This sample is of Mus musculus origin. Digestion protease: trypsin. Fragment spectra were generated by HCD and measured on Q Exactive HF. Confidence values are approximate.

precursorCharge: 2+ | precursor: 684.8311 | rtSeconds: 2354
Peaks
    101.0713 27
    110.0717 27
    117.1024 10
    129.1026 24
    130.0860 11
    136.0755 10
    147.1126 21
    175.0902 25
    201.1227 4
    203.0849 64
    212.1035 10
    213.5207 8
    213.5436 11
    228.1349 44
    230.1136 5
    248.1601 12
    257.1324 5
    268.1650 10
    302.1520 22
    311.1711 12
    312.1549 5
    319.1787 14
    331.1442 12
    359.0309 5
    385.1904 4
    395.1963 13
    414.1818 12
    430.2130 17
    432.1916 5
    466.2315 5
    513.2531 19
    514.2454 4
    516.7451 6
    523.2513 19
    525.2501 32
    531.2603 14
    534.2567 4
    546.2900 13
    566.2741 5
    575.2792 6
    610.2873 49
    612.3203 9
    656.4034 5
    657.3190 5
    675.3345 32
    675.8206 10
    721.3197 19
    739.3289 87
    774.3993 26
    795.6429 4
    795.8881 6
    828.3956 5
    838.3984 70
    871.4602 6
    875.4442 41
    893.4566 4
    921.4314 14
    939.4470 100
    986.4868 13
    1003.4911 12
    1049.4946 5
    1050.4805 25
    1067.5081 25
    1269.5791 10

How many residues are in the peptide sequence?
Residue count: 13.

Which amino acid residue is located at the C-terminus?
K (lysine).

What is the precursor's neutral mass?
1367.648 Da, i.e. (m/z − 1.00728) × 2.

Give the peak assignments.
147.1126 -> y1 | 248.1601 -> y2 | 395.1963 -> y3 | 466.2315 -> y4 | 523.2513 -> y5 | 610.2873 -> y6 | 739.3289 -> y7 | 838.3984 -> y8 | 939.4470 -> y9 | 1067.5081 -> y10 | 534.2567 -> y10++ | 1269.5791 -> y12 | 203.0849 -> b2 | 302.1520 -> b3 | 430.2130 -> b4 | 531.2603 -> b5 | 129.1026 -> y1-H2O | 130.0860 -> y1-NH3 | 546.2900 -> y6-CH4SO | 675.3345 -> y7-CH4SO | 721.3197 -> y7-H2O | 774.3993 -> y8-CH4SO | 875.4442 -> y9-CH4SO | 921.4314 -> y9-H2O | 1049.4946 -> y10-H2O | 1050.4805 -> y10-NH3 | 525.2501 -> y10-H2O++ | 575.2792 -> y11-NH3++ | 513.2531 -> b5-H2O | 612.3203 -> b6-H2O | 828.3956 -> b8-H2O | 175.0902 -> a2 | 675.8206 -> prec-H2O++ | 201.1227 -> internal TV | 212.1035 -> internal QT-H2O | 228.1349 -> internal VQ | 230.1136 -> internal QT | 331.1442 -> internal CVQ | 432.1916 -> internal CVQT | 101.0713 -> Imm-Q

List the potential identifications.
VCVQTVESGAM[Oxidation]TK - very high

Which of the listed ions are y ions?
y1, y2, y3, y4, y5, y6, y7, y8, y9, y10 and y12.

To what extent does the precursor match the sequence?
We calculate m/z 684.8285, so the error is +3.8 ppm.

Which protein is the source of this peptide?
Isocitrate dehydrogenase [NADP], mitochondrial (Idh2, P54071), residues 401 to 413.

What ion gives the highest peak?
m/z 939.4470 is assigned as y9, that is, the last 9 residues (TVESGAMTK), charge 1+.